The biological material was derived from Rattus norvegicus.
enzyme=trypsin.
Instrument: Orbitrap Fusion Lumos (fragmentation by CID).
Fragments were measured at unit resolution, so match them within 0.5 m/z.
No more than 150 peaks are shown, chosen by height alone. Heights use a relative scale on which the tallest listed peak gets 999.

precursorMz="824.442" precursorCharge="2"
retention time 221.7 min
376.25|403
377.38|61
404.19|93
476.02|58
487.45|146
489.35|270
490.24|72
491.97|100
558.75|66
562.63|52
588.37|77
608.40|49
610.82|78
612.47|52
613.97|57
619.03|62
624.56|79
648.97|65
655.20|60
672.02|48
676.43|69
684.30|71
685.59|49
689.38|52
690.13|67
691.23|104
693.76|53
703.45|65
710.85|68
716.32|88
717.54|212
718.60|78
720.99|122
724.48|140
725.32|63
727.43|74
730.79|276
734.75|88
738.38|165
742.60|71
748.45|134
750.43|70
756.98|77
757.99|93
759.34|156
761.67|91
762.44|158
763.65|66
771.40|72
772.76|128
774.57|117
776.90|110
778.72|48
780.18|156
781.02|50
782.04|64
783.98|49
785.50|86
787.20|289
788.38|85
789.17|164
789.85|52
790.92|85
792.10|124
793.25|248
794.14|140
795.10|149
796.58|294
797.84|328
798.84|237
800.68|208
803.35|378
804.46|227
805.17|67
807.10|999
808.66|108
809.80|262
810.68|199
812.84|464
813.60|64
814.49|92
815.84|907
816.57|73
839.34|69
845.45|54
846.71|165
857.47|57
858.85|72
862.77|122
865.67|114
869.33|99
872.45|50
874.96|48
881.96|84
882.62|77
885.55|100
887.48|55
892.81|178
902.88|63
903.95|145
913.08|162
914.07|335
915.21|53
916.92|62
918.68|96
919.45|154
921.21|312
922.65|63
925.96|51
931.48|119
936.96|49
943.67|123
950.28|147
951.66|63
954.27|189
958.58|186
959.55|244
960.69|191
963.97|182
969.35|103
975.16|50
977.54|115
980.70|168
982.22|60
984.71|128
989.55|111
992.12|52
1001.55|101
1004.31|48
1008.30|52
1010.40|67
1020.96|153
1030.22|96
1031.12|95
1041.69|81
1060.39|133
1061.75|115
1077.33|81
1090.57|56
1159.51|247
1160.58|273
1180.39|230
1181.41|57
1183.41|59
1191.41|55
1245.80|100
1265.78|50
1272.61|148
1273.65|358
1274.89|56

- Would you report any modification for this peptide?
  Yes, list acetylation on the N-terminus, oxidation on M1 and a TMT 6/10/11-plex tag on K12.

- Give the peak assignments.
  376.25	y1 +K(tmt)
489.35	y2 +L
588.37	y3 +V
717.54	y4 +E
845.45	y5 +Q
958.58	y6 +L
404.19	b3 +(ac)-M(ox)DV
803.35	b7
931.48	b8 +Q
1060.39	b9 +E
1159.51	b10 +V
1272.61	b11 +L
815.84	prec-H2O++
377.38	y1 13C
718.60	y4 13C
804.46	b7 13C

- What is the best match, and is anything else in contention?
    (ac)-M(ox)DVNTALQEVLK(tmt) (confidence 99%)